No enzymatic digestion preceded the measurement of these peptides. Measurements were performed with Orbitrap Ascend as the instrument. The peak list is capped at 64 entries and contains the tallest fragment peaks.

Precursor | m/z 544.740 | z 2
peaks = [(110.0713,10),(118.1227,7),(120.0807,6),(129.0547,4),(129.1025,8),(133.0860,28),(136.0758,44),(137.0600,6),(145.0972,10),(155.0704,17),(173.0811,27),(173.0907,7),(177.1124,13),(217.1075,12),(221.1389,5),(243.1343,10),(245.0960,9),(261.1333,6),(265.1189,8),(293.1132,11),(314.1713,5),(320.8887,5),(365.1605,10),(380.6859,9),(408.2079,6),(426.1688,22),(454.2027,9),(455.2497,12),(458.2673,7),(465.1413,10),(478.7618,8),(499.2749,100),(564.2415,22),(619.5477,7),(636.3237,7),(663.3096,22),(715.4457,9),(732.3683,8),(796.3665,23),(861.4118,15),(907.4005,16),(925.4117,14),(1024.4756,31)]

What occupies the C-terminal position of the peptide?
Y = tyrosine.

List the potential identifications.
YEDRVPM(+15.99)Y, probability 0.99

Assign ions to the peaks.
Imm-Y at 136.0758, a2 at 265.1189, b2 at 293.1132, b6^2 at 380.6859, y3 at 426.1688, b7^2 at 454.2027, b4 at 564.2415, b5 at 663.3096, y6-CH4SO at 732.3683, y6 at 796.3665, y7-CH4SO at 861.4118, b7 at 907.4005, y7 at 925.4117